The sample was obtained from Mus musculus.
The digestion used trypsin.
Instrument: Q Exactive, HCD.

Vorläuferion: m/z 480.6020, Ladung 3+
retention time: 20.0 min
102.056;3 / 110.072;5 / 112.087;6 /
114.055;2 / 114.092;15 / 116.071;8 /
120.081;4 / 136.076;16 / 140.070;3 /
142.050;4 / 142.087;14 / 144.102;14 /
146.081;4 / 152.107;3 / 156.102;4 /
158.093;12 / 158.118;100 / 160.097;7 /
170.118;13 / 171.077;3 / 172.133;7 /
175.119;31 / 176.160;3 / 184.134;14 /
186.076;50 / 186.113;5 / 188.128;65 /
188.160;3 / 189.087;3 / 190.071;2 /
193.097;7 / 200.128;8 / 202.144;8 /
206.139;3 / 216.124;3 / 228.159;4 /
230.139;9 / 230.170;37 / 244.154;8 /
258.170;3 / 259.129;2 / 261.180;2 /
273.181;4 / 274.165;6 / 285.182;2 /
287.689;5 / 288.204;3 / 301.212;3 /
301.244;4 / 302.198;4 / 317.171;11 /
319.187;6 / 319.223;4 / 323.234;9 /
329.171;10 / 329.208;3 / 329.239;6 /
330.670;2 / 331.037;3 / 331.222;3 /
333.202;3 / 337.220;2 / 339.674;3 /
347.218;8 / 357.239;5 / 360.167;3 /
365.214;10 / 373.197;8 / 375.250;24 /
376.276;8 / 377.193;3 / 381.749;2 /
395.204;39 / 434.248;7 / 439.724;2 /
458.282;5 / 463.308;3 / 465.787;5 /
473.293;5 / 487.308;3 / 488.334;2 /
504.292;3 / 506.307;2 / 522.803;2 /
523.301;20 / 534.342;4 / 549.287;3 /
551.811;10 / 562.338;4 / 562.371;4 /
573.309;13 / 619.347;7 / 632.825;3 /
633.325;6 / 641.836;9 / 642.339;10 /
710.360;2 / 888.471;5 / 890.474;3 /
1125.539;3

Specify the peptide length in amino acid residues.
Peptide length = 8 residues.

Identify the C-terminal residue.
Arginine (R).

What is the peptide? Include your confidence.
(+229.16)-VEDK(+229.16)DGYR (0.98)

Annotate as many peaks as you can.
175.119 = y1; 395.204 = y3; 434.248 = y5++; 329.239 = b1; 458.282 = b2; 573.309 = b3; 465.787 = b4++; 523.301 = b5++; 551.811 = b6++; 158.093 = y1-NH3; 377.193 = y3-H2O; 301.244 = a1; 102.056 = Imm-E; 112.087 = Imm-R-NH3; 136.076 = Imm-Y; 230.170 = tag ion

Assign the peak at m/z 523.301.
m/z 523.301 is labelled b5++, which refers to the first 5 residues (VEDKD), charge 2+.

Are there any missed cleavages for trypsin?
Count: 1. Location: after K4.

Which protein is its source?
Complement C4-A (C4a, A0AAQ4VMX2), residues 1596 to 1603 (shared; other genes: 4).

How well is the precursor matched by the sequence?
The expected m/z is 480.6013, making the error +1.4 ppm.